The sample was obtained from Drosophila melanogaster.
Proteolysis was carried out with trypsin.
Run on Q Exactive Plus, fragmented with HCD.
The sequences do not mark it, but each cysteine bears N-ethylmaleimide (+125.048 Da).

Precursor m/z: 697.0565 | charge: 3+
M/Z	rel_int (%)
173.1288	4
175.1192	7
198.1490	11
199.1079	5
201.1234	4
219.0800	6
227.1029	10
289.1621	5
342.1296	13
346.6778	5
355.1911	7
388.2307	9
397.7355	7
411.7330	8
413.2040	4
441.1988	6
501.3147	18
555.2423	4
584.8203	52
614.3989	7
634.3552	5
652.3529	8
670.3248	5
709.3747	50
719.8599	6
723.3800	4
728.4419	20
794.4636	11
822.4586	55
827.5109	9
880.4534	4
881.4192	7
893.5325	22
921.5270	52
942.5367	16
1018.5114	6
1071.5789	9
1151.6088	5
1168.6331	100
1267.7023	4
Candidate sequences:
1. RQPNGVGIVPEDVNIIVNR	secure, 99%
PTMs: none | Mass error: +1.8 ppm | Cleavages seen: 13 of 18 | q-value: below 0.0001 | Measured neutral mass: 2088.148 Da
Fragment assignments: 175.1192: y1; 199.1079: int. PE-CO; 227.1029: int. PE; 289.1621: y2; 342.1296: int. PED; 346.6778: b7-NH3++; 355.1911: b7++; 388.2307: y3; 411.7330: b8++; 441.1988: int. VPED; 501.3147: y4; 555.2423: int. PEDVN; 584.8203: y10++; 614.3989: y5; 634.3552: y11++; 652.3529: b6; 709.3747: b7; 728.4419: y6; 794.4636: a8; 822.4586: b8; 827.5109: y7; 893.5325: a9; 921.5270: b9; 942.5367: y8; 1071.5789: y9; 1151.6088: y10-NH3; 1168.6331: y10; 1267.7023: y11